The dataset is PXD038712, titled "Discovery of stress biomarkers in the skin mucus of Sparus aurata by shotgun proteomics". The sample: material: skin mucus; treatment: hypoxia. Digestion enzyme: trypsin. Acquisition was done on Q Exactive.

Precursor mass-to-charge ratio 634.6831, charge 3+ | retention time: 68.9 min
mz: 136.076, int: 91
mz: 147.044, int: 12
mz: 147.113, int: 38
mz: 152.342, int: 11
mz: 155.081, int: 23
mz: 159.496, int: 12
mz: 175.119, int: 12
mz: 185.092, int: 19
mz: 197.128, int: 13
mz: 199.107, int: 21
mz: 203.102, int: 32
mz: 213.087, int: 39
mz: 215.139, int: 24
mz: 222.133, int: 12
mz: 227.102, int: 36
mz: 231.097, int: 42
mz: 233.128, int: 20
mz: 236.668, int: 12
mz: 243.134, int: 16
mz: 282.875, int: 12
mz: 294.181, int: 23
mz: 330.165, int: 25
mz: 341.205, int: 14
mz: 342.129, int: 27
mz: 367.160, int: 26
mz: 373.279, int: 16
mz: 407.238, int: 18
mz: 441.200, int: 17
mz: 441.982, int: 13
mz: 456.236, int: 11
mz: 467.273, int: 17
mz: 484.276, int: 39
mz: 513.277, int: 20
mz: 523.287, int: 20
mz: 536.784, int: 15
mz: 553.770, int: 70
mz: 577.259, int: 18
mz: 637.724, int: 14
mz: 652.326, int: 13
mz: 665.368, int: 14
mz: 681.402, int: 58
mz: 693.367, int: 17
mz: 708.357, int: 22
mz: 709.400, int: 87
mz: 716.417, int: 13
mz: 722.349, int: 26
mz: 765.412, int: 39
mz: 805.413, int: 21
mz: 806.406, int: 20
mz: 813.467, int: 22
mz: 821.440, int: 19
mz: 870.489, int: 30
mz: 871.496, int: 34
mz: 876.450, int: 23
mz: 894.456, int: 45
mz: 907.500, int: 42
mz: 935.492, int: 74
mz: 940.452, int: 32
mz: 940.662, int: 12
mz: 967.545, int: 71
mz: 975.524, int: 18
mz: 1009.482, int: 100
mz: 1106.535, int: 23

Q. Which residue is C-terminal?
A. K (lysine).

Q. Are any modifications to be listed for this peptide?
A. No, there is none to report.

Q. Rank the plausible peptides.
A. LENRPVPEPGPDEVLLK
Conf.: 0.99

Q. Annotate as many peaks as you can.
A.
147.113  y1
215.139  a2
243.134  b2
342.129  internal-PDE
367.160  internal-PGPD
373.279  y3
407.238  y7 2+
441.200  internal-PDEV
467.273  internal-NRPV
484.276  y9 2+
513.277  b4
681.402  a6
709.400  b6
716.417  y6
813.467  y7
821.440  y15-H2O 2+
870.489  y8
907.500  a8
935.492  b8
967.545  y9
Probably co-isolated: YPDELEQTFK (2+, m/z 635.30): y2 294.181, y4 523.287, y5 652.326, y6 765.412, y7 894.456, y8 1009.482, y9 1106.535